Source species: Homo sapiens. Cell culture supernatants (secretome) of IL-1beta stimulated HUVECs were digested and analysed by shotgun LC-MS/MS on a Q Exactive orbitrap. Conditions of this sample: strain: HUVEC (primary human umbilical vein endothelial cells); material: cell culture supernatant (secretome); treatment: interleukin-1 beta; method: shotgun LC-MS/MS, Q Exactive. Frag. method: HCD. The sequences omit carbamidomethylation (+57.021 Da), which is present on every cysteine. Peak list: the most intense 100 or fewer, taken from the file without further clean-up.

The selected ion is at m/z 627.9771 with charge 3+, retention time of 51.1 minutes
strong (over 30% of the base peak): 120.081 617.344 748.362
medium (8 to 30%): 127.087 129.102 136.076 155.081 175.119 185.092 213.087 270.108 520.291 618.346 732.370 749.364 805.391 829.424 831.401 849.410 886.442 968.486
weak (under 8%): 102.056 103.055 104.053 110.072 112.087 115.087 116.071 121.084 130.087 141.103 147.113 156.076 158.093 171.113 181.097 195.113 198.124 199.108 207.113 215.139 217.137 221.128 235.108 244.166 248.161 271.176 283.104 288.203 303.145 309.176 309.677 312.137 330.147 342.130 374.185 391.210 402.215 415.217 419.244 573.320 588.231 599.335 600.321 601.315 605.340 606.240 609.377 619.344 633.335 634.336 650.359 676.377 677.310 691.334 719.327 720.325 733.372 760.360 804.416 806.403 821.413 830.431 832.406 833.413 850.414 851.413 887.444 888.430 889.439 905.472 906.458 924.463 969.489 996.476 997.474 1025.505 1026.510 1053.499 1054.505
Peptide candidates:
1) AYRLEDTFGPDPTMIR (0.99)
Modifications: none; Elemental formula: C83H128N22O26S; Monoisotopic mass: 1880.9091 Da; Intensity explained: 81%; Taxon: Homo sapiens; Neutral mass: 1880.909 Da; Order not fixed by the main ion series: A1-Y2, L4-E5
Annotation:
immonium E 102.056
immonium M 104.053
immonium R-17 112.087
immonium F 120.081
immonium F M+1 121.084
internal GP-28 127.087
immonium Y 136.076
internal GP 155.081
y_1-17 158.093
internal PT-28 171.113
y_1 175.119
internal PT-18 181.097
internal PD-28 185.092
internal PT 199.108
a_2 207.113
internal PD 213.087
b_2 235.108
internal GPD 270.108
y_2-17 271.176
y_2 288.203
y_5^2 309.176
y_5^2 M+1 309.677
internal PTM-18 312.137
internal PTM 330.147
b_3-17 374.185
b_3 391.210
y_3-17 402.215
y_7^2 415.217
y_3 419.244
y_4 520.291
y_5-18 599.335
y_5-17 600.321
a_5 605.340
y_5 617.344
y_5 M+1 618.346
b_5 633.335
b_5 M+1 634.336
y_6 732.370
y_6 M+1 733.372
b_6 748.362
b_6 M+1 749.364
a_7 821.413
y_7 829.424
y_7 M+1 830.431
b_7-18 831.401
b_7-18 M+1 832.406
b_7-18 M+2 833.413
b_7 849.410
b_7 M+1 850.414
b_7 M+2 851.413
y_8 886.442
y_8 M+1 887.444
a_8 968.486
a_8 M+1 969.489
b_8 996.476
b_8 M+1 997.474
a_9 1025.505
a_9 M+1 1026.510
b_9 1053.499
b_9 M+1 1054.505